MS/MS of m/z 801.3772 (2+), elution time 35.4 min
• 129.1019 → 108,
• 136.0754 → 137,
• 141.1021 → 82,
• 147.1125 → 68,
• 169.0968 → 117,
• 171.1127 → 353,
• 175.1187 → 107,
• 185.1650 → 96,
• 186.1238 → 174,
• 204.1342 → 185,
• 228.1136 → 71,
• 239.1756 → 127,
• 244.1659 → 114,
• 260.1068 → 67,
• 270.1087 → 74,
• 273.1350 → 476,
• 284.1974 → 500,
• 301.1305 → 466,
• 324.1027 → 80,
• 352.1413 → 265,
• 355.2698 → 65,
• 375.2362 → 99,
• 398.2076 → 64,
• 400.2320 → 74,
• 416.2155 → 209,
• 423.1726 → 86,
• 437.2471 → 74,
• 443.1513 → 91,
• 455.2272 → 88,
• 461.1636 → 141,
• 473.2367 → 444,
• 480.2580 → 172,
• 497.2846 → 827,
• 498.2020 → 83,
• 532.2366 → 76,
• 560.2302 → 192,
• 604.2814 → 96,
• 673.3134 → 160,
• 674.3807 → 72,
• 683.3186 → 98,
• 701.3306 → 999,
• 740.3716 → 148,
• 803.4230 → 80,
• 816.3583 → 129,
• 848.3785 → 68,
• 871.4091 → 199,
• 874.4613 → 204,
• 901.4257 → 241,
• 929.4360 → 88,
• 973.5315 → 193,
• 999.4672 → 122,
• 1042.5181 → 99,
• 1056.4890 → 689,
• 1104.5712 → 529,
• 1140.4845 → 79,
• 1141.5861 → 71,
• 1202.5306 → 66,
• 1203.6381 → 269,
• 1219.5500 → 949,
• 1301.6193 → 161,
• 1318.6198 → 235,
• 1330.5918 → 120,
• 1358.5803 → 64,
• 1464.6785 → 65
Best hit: HYC[+57.0215]VILDPMGPDGK, probability 0.99
Modifications: carbamidomethylation on C3; Theoretical neutral mass: 1600.7378 Da; Share of listed intensity explained: 42%; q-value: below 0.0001; From protein: Major vault protein (Mvp, Q9EQK5); Precursor neutral mass: 1600.740 Da
Fragment annotation: 147.1125 is y(1) +K | 204.1342 is y(2) +G | 416.2155 is y(4) +PD | 473.2367 is y(5) +G | 604.2814 is y(6) +M | 701.3306 is y(7) +P | 816.3583 is y(8) +D | 929.4360 is y(9) +L | 1042.5181 is y(10) +I | 1141.5861 is y(11) +V | 1301.6193 is y(12) +C[+57.0215] | 1464.6785 is y(13) +Y | 301.1305 is b(2) +HY | 461.1636 is b(3) +C[+57.0215] | 560.2302 is b(4) +V | 673.3134 is b(5) +I | 901.4257 is b(7) +LD | 129.1019 is y(1)-H2O | 186.1238 is y(2)-H2O | 398.2076 is y(4)-H2O | 455.2272 is y(5)-H2O | 683.3186 is y(7)-H2O | 443.1513 is b(3)-H2O | 273.1350 is a(2) | 532.2366 is a(4) | 270.1087 is int GPD | 423.1726 is int YC[+57.0215]V | 498.2020 is int PMGPD | 136.0754 is immonium Y
Probably co-isolated: VALVYGQMNEPPGAR (2+), giving 171.1127 is b(2) | 175.1187 is y(1) | 284.1974 is b(3) | 400.2320 is y(4) | 497.2846 is y(5) | 740.3716 is y(7) | 871.4091 is y(8) | 999.4672 is y(9) | 1056.4890 is y(10) | 1219.5500 is y(11) | 1318.6198 is y(12)

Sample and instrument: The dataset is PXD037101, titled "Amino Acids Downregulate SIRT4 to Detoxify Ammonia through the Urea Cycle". Biological source: Mus musculus. The protease used was trypsin. The mass spectrometer used was Orbitrap Fusion Lumos, with HCD as the fragmentation method.